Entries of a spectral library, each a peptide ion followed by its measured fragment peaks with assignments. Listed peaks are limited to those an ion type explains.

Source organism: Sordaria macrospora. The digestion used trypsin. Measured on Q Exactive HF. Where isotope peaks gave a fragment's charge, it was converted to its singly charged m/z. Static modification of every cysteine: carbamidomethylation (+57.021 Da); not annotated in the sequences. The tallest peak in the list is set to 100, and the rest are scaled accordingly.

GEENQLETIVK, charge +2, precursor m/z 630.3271
101.072: 45.4 imm. Q
102.055: 13.8 imm. E
129.103: 100.0 y(1)-H2O
130.087: 30.7 y(1)-NH3
147.113: 77.6 y(1)
159.077: 57.8 a(2)
187.072: 81.9 b(2)
246.183: 38.2 y(2)
359.267: 9.8 y(3)
460.317: 31.2 y(4)
589.357: 45.8 y(5)
702.448: 38.6 y(6)
830.513: 8.7 y(7)
1073.593: 26.5 y(9)
Confidence in the match: 99%

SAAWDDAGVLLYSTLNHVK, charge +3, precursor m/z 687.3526
147.113: 12.4 y(1)
159.076: 64.5 b(2)
159.092: 58.4 imm. W
187.144: 10.6 int. TL-CO
212.103: 18.6 b(3)-H2O
213.160: 8.3 int. VL
215.139: 8.7 int. TL
228.136: 12.0 int. LN
229.155: 79.9 y(2)-NH3
230.113: 14.4 b(3)
244.093: 9.0 int. DAG
258.126: 13.9 int. AW
343.159: 13.0 int. DAGV
359.119: 24.3 int. DDAG
383.238: 10.1 y(3)
417.142: 8.5 int. WDD
497.282: 18.2 y(4)
610.365: 8.1 y(5)
711.418: 18.2 y(6)
798.451: 71.1 y(7)
915.977: 8.5 y(16)^2
944.496: 12.2 y(8)-NH3
961.512: 100.0 y(8)
1074.595: 72.1 y(9)
1187.680: 80.2 y(10)
1343.763: 16.6 y(12)
1644.841: 10.6 y(15)
Confidence in the match: 99%

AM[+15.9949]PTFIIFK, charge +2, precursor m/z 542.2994
120.081: 15.3 imm. F
129.102: 7.8 y(1)-H2O
130.086: 4.2 y(1)-NH3
147.113: 6.3 y(1)
155.082: 5.1 b(2)-CH4SO
219.080: 12.3 b(2)
294.181: 9.1 y(2)
328.166: 8.5 int. PTF-H2O
346.176: 17.7 int. PTF
407.268: 8.7 y(3)
459.260: 33.9 int. PTFI
572.344: 17.1 int. PTFII
667.418: 7.0 y(5)
719.413: 5.8 int. PTFIIF
768.469: 7.1 y(6)
865.519: 100.0 y(7)
Confidence in the match: 99%

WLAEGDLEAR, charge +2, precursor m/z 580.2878
86.097: 83.3 imm. L/I
102.055: 3.8 imm. E
159.092: 39.8 imm. W
175.119: 17.2 y(1)
246.157: 15.1 y(2)
272.176: 63.3 a(2)
300.169: 19.1 b(2)
371.206: 3.4 b(3)
373.138: 3.6 int. AEGD
488.282: 16.8 y(4)
660.335: 23.6 y(6)
789.374: 25.0 y(7)
860.413: 100.0 y(8)
973.500: 16.2 y(9)
Confidence in the match: 90%